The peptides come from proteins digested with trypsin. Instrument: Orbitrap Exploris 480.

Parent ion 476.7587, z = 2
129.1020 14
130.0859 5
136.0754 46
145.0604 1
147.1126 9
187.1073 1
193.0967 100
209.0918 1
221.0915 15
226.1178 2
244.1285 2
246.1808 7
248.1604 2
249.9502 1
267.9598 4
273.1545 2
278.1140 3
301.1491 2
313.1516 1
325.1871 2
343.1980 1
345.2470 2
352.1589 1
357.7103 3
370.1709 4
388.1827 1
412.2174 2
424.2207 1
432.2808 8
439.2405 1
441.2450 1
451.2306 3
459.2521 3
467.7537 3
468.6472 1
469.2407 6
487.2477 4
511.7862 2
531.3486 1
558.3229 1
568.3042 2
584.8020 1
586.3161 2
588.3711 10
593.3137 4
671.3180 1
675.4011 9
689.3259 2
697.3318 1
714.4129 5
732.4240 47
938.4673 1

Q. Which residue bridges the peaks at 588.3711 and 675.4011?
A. Gap of 87.0300 observed, consistent with residue mass 87.0320 for serine (S).

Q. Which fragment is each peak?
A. 147.1126 is y1; 246.1808 is y2; 345.2470 is y3; 432.2808 is y4; 531.3486 is y5; 588.3711 is y6; 675.4011 is y7; 732.4240 is y8; 221.0915 is b2; 278.1140 is b3; 129.1020 is y1-H2O; 130.0859 is y1-NH3; 714.4129 is y8-H2O; 357.7103 is y8-H2O^2; 439.2405 is y9-H2O^2; 689.3259 is b8-H2O; 193.0967 is a2; 467.7537 is precursor-H2O^2; 145.0604 is int. GS; 187.1073 is int. VS; 226.1178 is int. SGV-H2O; 244.1285 is int. SGV; 301.1491 is int. GSGV; 343.1980 is int. GVSV; 136.0754 is imm. Y

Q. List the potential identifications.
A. GYGSGVSVVK
Probability: 99%
Not ruled out: none found

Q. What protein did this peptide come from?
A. Complement component 5 (A0A8P4K0Z8), residues 1403 to 1412 (not unique: other genes encoding it, 1).

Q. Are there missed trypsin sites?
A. Missed sites: 0.

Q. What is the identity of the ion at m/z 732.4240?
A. m/z 732.4240, ion y8, the last 8 residues (GSGVSVVK), charge 1+.

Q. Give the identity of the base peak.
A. The ion observed at m/z 193.0967 is a2. It represents the first 2 residues (GY), charge 1+, minus CO.